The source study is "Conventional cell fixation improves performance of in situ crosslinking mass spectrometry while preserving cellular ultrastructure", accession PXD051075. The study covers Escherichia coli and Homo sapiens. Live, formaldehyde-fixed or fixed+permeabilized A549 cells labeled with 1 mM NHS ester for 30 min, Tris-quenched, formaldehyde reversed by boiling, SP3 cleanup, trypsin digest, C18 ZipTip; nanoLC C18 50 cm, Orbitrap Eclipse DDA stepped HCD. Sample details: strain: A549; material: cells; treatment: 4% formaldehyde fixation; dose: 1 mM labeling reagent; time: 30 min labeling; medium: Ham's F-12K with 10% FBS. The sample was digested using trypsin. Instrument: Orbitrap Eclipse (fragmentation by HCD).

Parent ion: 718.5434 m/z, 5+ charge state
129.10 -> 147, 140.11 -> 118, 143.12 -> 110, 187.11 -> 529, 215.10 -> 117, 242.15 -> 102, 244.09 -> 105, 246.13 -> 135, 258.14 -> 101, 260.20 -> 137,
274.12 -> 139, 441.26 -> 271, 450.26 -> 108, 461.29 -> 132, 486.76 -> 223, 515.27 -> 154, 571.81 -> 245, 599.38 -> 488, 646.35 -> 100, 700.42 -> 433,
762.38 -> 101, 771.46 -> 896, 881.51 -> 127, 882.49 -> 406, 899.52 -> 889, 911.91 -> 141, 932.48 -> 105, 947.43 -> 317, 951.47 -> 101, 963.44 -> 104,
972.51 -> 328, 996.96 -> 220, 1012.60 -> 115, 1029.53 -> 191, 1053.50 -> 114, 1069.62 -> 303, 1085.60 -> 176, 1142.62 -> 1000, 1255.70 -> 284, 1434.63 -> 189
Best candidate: DVMQNHLLQMLC[+57.0215]LVAMEKPASTN[+0.9840]SDDVRDEK
Assignment confidence: more likely than not, 80%
Runners-up: none of these, less likely, 20%
Marked peaks: y5 at 646.35, y8 +SDD at 963.44, y13 at 1434.63, y16(2+) +MEK at 911.91, y17(2+) +A at 947.43, y18(2+) +V at 996.96, y19(2+) +L at 1053.50, b2 +DV at 215.10, b8 at 951.47, y1-H2O at 129.10, y2-H2O at 258.14, a2 at 187.11